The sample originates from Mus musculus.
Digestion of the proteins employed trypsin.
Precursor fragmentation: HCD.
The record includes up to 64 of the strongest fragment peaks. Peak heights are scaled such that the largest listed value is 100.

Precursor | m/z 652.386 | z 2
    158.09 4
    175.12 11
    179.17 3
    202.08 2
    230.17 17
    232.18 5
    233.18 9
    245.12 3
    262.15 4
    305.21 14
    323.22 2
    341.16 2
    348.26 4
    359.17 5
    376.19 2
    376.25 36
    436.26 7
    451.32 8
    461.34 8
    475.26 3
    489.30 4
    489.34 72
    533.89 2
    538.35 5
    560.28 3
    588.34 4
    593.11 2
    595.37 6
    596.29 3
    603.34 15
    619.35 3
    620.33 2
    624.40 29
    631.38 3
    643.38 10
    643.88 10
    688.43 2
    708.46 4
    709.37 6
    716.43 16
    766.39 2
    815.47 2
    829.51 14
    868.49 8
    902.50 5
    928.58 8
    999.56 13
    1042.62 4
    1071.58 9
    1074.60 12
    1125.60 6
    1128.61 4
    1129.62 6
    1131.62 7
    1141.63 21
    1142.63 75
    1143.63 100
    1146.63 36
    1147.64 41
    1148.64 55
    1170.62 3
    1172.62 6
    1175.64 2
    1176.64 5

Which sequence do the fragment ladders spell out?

The precursor m/z of 652.386 at charge 2+ translates to a neutral mass of 1302.757 Da.

y series, read from the C-terminus, starting from water plus a proton (19.018):
y1 175.12: +156.10 = R
y2 262.15: +87.03 = S
y3 376.19: +114.04 = N
y4 475.26: +99.07 = V
y5 588.34: +113.08 = L/I
y7 815.47: +227.13 = a gap that fits A + R, or L/I + N, or Q + V (order open)
y8 902.50: +87.03 = S
The whole peptide (MH+) lies 401.26 above the last y ion, matching P with the terminal +304.21

With a proton (1.007) as the starting point, the b ladder from the N-terminus reads:
b2 489.30: +488.29 = a gap that fits P + S, after taking off the terminal +304.21 (order open)
b3 603.34: +114.04 = N
b4 716.43: +113.09 = L/I
b5 829.51: +113.08 = L/I
b6 928.58: +99.07 = V
b7 1042.62: +114.04 = N
Interval from the last b ion to the full peptide (MH+ less H2O): 243.13 = a gap that fits R + S (order open)

Match = [+304.2071]-PSNILVNSR, mass (calc.) = 1302.758 Da. These steps cannot tell L from I.

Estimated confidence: 99%
Peaks accounted for: 716.43 (b4) | 603.34 (b3) | 305.21 (whole tag) | 829.51 (b5) | 175.12 (y1) | 643.88 (precursor-NH3++) | 643.38 (precursor-H2O++) | 928.58 (b6) | 902.50 (y8) | 359.17 (y3-NH3) | 1042.62 (b7) | 262.15 (y2) | 489.30 (b2) | 158.09 (y1-NH3) | 588.34 (y5) | 475.26 (y4) | 245.12 (y2-NH3) | 688.43 (a4) | 815.47 (y7) | 376.19 (y3)